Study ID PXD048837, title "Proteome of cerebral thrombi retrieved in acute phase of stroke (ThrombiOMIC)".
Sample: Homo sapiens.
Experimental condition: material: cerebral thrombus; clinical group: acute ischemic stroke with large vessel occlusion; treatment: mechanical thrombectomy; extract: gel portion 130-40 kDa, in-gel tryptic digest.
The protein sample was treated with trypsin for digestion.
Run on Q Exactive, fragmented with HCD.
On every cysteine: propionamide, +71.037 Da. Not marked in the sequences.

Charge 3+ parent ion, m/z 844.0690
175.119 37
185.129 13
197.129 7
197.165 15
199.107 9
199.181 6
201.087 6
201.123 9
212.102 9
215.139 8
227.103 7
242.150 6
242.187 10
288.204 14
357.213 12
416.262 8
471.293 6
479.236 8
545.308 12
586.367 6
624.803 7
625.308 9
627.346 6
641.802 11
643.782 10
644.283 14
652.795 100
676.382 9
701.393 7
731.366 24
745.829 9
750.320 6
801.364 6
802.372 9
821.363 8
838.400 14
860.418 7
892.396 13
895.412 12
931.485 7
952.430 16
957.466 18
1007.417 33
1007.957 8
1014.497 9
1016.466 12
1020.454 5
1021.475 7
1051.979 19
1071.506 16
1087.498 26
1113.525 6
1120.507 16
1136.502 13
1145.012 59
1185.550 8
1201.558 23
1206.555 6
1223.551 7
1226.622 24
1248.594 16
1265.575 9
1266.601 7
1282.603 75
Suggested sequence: KIDAAQNWLADPNGGPEGEEQIR, carrying a sodium ion in place of a proton (+21.982 Da) at an undetermined site (confidence 0.90)
Taxon: Homo sapiens
Labelled peaks: y1 175.119; y2 288.204; y3 416.262; y4 545.308; y6 731.366; y7 860.418; y8 957.466; y8++ 479.236; y10 1071.506; y11 1185.550; y12 1282.603; y12++ 641.802; y14++ 745.829; y15++ 802.372; y16++ 895.412; y17++ 952.430; y18++ 1016.466; y19++ 1051.979; y20++ 1087.498; y21++ 1145.012; y22++ 1201.558; b2 242.187; b3 357.213; b6 627.346; b11 1248.594; b11++ 624.803; y12-NH3 1265.575; y18-NH3++ 1007.957; y21-NH3++ 1136.502; parent-NH3+++ 838.400; int(LA) 185.129; int(PE-CO) 199.107; int(PN) 212.102; int(PE) 227.103; int(QI) 242.150; b11++ M+1 625.308